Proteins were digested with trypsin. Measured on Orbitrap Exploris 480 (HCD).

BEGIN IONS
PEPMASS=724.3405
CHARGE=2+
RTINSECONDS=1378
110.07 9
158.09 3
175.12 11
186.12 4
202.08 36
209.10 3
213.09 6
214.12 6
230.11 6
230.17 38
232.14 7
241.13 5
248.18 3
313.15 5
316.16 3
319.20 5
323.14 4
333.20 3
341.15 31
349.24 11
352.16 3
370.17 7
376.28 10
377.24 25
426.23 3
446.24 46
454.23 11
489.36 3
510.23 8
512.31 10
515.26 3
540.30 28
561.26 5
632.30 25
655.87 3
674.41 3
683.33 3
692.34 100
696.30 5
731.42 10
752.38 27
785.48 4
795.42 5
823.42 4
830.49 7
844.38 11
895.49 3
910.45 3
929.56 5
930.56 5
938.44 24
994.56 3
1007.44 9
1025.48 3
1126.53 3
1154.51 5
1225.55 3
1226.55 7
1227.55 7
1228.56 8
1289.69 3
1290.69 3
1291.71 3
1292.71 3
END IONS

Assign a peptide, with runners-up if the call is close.
1. (tmt)-FYPDAN(deam)STM(ox)R | 99%

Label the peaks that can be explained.
158.09 = y1-NH3 | 175.12 = y1 | 230.17 = cleaved tag | 349.24 = a1 | 377.24 = b1 | 446.24 = y4-CH4SO | 510.23 = y4 | 512.31 = a2 | 540.30 = b2 | 561.26 = y5-CH4SO | 632.30 = y6-CH4SO | 692.34 = p-CH4SO 2+ | 696.30 = y6 | 752.38 = b4 | 795.42 = a5 | 823.42 = b5 | 844.38 = y8-CH4SO | 910.45 = a6 | 938.44 = b6 | 1007.44 = y9-CH4SO | 1025.48 = b7 | 1126.53 = b8

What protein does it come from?
Dipeptidyl-peptidase (AOB46_08840, A0A0N0IWX9, Chryseobacterium indologenes), residues 554 to 563; number of other genes with the same peptide: 5.

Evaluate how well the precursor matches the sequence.
The m/z calculates to 724.3399, so the error is +0.8 ppm.

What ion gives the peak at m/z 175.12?
The signal at m/z 175.12 is annotated y1: the last residue (R), charge 1+.